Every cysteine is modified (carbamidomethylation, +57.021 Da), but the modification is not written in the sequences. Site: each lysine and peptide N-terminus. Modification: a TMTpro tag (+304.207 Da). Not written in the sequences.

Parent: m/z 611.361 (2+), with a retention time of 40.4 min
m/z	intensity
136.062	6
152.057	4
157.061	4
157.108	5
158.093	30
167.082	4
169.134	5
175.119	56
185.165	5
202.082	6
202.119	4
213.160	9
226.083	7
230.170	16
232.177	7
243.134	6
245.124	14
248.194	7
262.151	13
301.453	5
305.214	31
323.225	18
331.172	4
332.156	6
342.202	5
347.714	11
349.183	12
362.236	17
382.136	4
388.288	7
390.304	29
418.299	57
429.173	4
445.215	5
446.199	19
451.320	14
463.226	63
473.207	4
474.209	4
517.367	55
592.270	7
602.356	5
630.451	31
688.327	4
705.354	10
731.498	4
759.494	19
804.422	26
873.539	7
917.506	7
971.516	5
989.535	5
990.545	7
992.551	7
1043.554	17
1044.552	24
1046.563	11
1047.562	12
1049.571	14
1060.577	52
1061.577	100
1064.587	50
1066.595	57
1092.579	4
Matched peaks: y1-H2O (157.11); y1-NH3 (158.09); y1 (175.12); int VL-CO (185.17); int NS (202.08); int VL (213.16); int LE (243.13); y2-NH3 (245.12); y2 (262.15); intact tag (305.21); y3-H2O (331.17); y3-NH3 (332.16); int VLE (342.20); y3 (349.18); a1 (390.30); b1 (418.30); y4-H2O (445.22); y4-NH3 (446.20); y4 (463.23); b2 (517.37); y5 (592.27); p-H2O 2+ (602.36); b3 (630.45); y6-NH3 (688.33); y6 (705.35); a4 (731.50); b4 (759.49); y7 (804.42); b5 (873.54)
Call: IVLENSSR - high
Intensity explained: 51%; Bonds covered: 7 of 7

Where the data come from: The material is from Mus musculus. The study looks for mechanisms of therapeutic escape in CRLF2-rearranged Ph-like acute lymphoblastic leukemia patient-derived xenografts treated in vivo with the JAK inhibitor ruxolitinib. Leukemia cells harvested at five treatment timepoints from two xenograft models were combined in one TMT16 phosphoproteomics pool. The pool was fractionated, and each run is one fraction. Enzyme used for proteolysis: trypsin. Instrument used: Q Exactive HF. Fragmentation used: HCD.